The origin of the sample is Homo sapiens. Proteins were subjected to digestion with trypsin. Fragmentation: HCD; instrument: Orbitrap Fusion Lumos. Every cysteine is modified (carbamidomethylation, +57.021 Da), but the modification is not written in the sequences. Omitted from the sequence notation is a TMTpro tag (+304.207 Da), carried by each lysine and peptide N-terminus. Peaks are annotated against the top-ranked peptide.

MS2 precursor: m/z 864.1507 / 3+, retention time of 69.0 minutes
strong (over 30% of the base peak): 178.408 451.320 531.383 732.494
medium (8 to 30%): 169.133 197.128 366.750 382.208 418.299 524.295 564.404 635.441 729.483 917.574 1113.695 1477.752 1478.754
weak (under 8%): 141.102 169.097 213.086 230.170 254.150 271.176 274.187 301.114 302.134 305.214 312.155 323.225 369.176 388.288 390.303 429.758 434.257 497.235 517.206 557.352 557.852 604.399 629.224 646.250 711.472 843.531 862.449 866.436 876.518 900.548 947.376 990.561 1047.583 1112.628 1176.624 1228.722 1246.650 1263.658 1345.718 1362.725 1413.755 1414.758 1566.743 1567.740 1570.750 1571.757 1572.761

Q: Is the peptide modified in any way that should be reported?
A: Yes. Reportable: oxidation on M5.

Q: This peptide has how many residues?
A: It contains 19 residues.

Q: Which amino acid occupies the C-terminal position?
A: The residue is lysine (K).

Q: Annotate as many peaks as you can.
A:
- 141.102: int PA-CO
- 169.097: int PA
- 169.133: int PV-CO
- 197.128: int PV
- 213.086: int DP
- 254.150: int PVG
- 301.114: int NGE
- 302.134: int SVD
- 305.214: tag ion
- 312.155: int VDP
- 366.750: y4²⁺
- 369.176: int DPVG
- 382.208: int PVGQ
- 390.303: a1
- 418.299: b1
- 451.320: y1
- 517.206: int PTM[Oxidation]NG
- 531.383: b2
- 557.352: y8²⁺
- 564.404: y2
- 635.441: y3
- 646.250: int PTM[Oxidation]NGE
- 711.472: b4-H2O
- 729.483: b4
- 732.494: y4
- 843.531: y5-NH3
- 876.518: b5
- 900.548: y6-NH3
- 917.574: y6
- 990.561: b6
- 1047.583: b7
- 1112.628: b8-CH4SO
- 1113.695: y8
- 1176.624: b8
- 1228.722: y9
- 1263.658: b9
- 1362.725: b10
- 1413.755: b11-CH4SO
- 1414.758: b11-CH4SO M+1
- 1477.752: b11
- 1478.754: b11 M+1

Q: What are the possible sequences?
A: ILPTM[Oxidation]NGESVDPVGQPALK (confidence 99%)

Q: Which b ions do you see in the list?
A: b1, b2, b4, b5, b6, b7, b8, b9, b10 and b11.

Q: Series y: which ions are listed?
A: y1, y2, y3, y4, y6, y8 and y9.